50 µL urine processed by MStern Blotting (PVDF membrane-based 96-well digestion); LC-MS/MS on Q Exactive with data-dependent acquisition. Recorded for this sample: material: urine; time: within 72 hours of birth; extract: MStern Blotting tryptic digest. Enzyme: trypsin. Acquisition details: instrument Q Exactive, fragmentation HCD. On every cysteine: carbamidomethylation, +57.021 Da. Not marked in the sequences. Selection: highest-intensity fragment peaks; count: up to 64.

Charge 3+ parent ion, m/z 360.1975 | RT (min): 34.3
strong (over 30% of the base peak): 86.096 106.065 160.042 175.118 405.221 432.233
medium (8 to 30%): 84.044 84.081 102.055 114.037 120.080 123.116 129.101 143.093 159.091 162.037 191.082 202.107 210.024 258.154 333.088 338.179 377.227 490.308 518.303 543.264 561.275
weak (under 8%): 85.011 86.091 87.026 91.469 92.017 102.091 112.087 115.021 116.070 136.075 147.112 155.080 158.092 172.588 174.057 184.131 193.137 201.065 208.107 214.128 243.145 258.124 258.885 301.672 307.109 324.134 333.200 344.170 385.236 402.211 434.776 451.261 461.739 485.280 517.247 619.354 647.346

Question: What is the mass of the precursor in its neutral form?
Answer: M = (m/z − 1.00728) × 3 = 1077.571 Da.

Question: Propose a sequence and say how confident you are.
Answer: RTFLEAWR [confident, 98%]

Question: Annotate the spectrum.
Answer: 84.044 E-H2O immonium | 86.096 L/I immonium | 102.055 E immonium | 112.087 R-NH3 immonium | 120.080 F immonium | 158.092 y1-NH3 | 159.091 W immonium | 172.588 y2-NH3²⁺ | 175.118 y1 | 208.107 y3-NH3²⁺ | 258.154 b2 | 344.170 y2-NH3 | 377.227 a3 | 402.211 y6-H2O²⁺ | 405.221 b3 | 432.233 y3 | 461.739 y7²⁺ | 490.308 a4 | 518.303 b4 | 543.264 y4-H2O | 561.275 y4 | 619.354 a5 | 647.346 b5

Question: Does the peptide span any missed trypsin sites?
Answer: Yes, 1; the enzyme did not cut after R1.